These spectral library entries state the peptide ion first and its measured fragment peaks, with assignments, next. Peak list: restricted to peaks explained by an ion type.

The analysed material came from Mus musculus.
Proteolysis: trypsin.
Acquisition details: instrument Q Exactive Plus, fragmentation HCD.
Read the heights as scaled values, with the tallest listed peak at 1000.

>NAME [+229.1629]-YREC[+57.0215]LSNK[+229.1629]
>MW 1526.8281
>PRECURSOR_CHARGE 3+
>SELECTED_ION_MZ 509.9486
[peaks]
230.169, int 1000 (tag ion)
577.349, int 460 (y3)
376.274, int 296 (y1)
661.349, int 255 (b3-17)
490.317, int 222 (y2)
133.043, int 198 (immonium C(cam))
821.376, int 182 (b4-17)
419.706, int 119 (b4^2+)
532.307, int 98 (b2-17)
275.170, int 94 (b2^2+)
339.691, int 92 (b3^2+)
393.231, int 86 (b1)
690.431, int 81 (y4)
331.178, int 74 (b3-17^2+)
473.291, int 73 (y2-17)
576.785, int 69 (b7^2+)
136.075, int 63 (immonium Y)
//
Match probability: 0.99

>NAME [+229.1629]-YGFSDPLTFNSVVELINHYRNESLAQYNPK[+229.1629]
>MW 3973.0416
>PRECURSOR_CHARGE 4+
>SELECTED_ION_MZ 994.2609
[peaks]
799.379, int 1000 (b5)
473.327, int 842 (y2)
120.081, int 412 (immonium F)
230.169, int 324 (tag ion)
1009.515, int 236 (b7)
376.274, int 192 (y1)
587.370, int 167 (y3)
750.432, int 149 (y4)
294.180, int 144 (int. PLT-18)
1092.551, int 141 (b8-18)
1160.106, int 131 (y17^2+ isotope)
1110.564, int 126 (b8)
1209.140, int 115 (y18^2+)
982.502, int 105 (y14^2+ isotope)
221.128, int 87 (int. TF-28)
1159.601, int 82 (y17^2+)
925.480, int 82 (y13^2+ isotope)
393.232, int 80 (b1)
136.075, int 80 (immonium Y)
331.138, int 77 (int. FNS-18)
1038.544, int 75 (y15^2+)
597.320, int 74 (b3)
981.998, int 74 (y14^2+)
684.352, int 71 (b4)
183.149, int 71 (int. PL-28)
262.117, int 71 (int. FN)
1095.080, int 69 (y16^2+)
450.253, int 67 (b2)
202.081, int 66 (int. NS)
229.118, int 60 (int. VE)
896.433, int 60 (b6)
312.190, int 59 (int. PLT)
211.143, int 55 (int. PL)
949.523, int 53 (y6)
110.071, int 53 (immonium H)
249.122, int 51 (int. TF)
924.978, int 48 (y13^2+)
237.167, int 46 (y2^2+)
363.165, int 46 (int. TFN)
856.445, int 46 (y12^2+)
1151.097, int 45 (y17-17^2+)
878.490, int 45 (y5)
981.520, int 40 (a7)
1257.634, int 39 (b9)
1258.666, int 38 (y19^2+)
349.150, int 36 (int. FNS)
1302.191, int 33 (y20^2+)
1075.541, int 32 (b26^3+)
//
Match probability: 0.99

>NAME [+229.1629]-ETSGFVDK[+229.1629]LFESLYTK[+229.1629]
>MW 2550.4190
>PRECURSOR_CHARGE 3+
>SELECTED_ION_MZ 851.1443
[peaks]
230.169, int 1000 (tag ion)
376.274, int 331 (y1)
793.977, int 240 (y9^2+)
965.473, int 233 (b7)
359.211, int 189 (b1)
477.321, int 165 (y2)
640.384, int 163 (y3)
136.075, int 141 (immonium Y)
120.080, int 132 (immonium F)
661.867, int 129 (b8^2+)
840.498, int 107 (y5)
856.465, int 104 (b11^2+)
1116.609, int 90 (y7)
331.216, int 86 (a1)
718.410, int 83 (b9^2+)
899.979, int 74 (b12^2+)
751.378, int 74 (b5)
791.945, int 70 (b10^2+)
969.543, int 69 (y6)
957.025, int 68 (b13^2+ isotope)
753.466, int 68 (y4)
604.310, int 54 (b4)
723.384, int 47 (a5)
460.254, int 46 (b2)
547.290, int 45 (b3)
1097.111, int 45 (y15^2+)
956.523, int 45 (b13^2+)
845.138, int 44 (p-18^3+)
//
Match probability: 0.99